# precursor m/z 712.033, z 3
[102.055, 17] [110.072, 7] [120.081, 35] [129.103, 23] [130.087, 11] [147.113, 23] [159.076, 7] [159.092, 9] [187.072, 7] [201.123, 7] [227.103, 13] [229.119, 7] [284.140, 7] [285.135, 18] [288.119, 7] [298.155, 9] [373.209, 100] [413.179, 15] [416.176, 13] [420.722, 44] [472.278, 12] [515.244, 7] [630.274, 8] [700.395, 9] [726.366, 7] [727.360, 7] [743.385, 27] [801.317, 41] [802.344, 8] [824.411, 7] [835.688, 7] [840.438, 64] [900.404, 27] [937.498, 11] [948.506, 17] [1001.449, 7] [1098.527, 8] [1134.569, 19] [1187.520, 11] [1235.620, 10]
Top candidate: WKPWEPLVEEPPANQWK
Certainty: fairly confident
Close rivals: none
PTMs: none
Theoretical neutral mass: 2133.0684 Da
Bond coverage: 7 of 16
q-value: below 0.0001
Organism: Mus musculus
Neutral mass: 2133.077 Da
Fragment annotation:
[102.055, 17][imm. E] [110.072, 7][unknown] [120.081, 35][unknown] [129.103, 23][y1-H2O] [130.087, 11][y1-NH3] [147.113, 23][y1] [159.076, 7][unknown] [159.092, 9][imm. W] [187.072, 7][unknown] [201.123, 7][unknown] [227.103, 13][unknown] [229.119, 7][unknown] [284.140, 7][unknown] [285.135, 18][unknown] [288.119, 7][unknown] [298.155, 9][b2-NH3] [373.209, 100][unknown] [413.179, 15][unknown] [416.176, 13][unknown] [420.722, 44][y7++] [472.278, 12][unknown] [515.244, 7][unknown] [630.274, 8][unknown] [700.395, 9][unknown] [726.366, 7][unknown] [727.360, 7][b5] [743.385, 27][y6] [801.317, 41][unknown] [802.344, 8][unknown] [824.411, 7][b6] [835.688, 7][unknown] [840.438, 64][y7] [900.404, 27][unknown] [937.498, 11][b7] [948.506, 17][unknown] [1001.449, 7][unknown] [1098.527, 8][y9] [1134.569, 19][unknown] [1187.520, 11][unknown] [1235.620, 10][unknown]
Further peaks fit a co-eluting peptide: FHMVDGNVTGEFTDLVPEK/3 at m/z 712.34, with b2 at 285.135, y3 at 373.209, b3 at 416.176, y4 at 472.278, b4 at 515.244, b5 at 630.274, b8 at 900.404, y8 at 948.506, b9 at 1001.449, y10 at 1134.569, b11 at 1187.520, y11 at 1235.620

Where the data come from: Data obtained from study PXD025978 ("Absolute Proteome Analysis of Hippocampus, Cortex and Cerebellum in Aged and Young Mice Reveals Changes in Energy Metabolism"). The sample material stems from Mus musculus. Sample conditions: strain: C57BL/10J; extract: SDS lysate, MED FASP LysC and trypsin digest. Digested with trypsin. These are HCD spectra acquired on Q Exactive HF.